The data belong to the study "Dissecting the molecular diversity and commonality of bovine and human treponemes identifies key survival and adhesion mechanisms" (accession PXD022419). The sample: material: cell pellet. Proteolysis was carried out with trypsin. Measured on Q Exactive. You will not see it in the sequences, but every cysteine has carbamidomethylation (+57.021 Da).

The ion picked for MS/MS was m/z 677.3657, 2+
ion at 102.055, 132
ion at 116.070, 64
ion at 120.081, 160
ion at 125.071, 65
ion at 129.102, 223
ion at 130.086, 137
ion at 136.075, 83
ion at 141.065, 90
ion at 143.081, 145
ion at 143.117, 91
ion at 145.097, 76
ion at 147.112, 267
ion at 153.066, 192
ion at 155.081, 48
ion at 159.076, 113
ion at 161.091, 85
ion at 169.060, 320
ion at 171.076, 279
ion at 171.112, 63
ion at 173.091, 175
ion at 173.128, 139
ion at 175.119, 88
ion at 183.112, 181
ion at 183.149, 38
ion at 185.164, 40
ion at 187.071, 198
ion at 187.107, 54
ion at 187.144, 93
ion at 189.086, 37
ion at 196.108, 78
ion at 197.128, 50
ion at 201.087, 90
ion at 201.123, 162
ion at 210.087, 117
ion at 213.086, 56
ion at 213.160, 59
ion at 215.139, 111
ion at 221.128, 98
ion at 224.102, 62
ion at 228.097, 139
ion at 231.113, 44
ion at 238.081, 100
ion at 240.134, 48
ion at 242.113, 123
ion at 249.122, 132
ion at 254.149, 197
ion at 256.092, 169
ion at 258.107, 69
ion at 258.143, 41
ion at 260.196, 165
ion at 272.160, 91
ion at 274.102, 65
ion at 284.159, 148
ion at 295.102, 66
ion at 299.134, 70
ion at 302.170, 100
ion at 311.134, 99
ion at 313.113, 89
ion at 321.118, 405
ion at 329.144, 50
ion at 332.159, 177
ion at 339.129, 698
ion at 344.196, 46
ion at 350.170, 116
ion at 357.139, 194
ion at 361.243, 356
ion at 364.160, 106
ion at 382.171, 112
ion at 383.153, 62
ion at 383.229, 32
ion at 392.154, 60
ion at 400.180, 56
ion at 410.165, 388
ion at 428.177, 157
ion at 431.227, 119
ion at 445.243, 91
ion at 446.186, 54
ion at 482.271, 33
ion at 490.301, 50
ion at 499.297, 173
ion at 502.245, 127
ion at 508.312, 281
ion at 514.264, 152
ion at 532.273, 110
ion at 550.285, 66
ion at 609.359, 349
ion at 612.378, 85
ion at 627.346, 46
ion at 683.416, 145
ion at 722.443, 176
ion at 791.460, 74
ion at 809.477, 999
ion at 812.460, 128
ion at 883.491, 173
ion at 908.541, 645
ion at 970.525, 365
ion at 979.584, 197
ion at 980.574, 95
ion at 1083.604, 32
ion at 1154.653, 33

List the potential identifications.
EGSTAVSLTFTLK
Estimated confidence: 99%
Other contenders: -

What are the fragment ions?
809.477 -> y7+; 908.541 -> y8+; 361.243 -> y3+; 609.359 -> y5+; 169.060 -> b2-H2O+; 508.312 -> y4+; 147.112 -> y1+; 129.102 -> y1-H2O+; 187.071 -> b2+; 979.584 -> y9+; 254.149 -> int TAV-H2O; 357.139 -> b4-H2O+; 332.159 -> int TFT-H2O; 722.443 -> y6+; 256.092 -> b3-H2O+; 260.196 -> y2+; 120.081 -> immonium F; 428.177 -> b5-H2O+; 284.159 -> int SLT-H2O; 130.086 -> y1-NH3+; 102.055 -> a1+; 350.170 -> int TFT; 159.076 -> a2+; 302.170 -> int SLT; 272.160 -> int TAV; 791.460 -> y7-H2O+; 274.102 -> b3+; 446.186 -> b5+; 490.301 -> y4-H2O+; 240.134 -> int AVS-H2O; 258.143 -> int AVS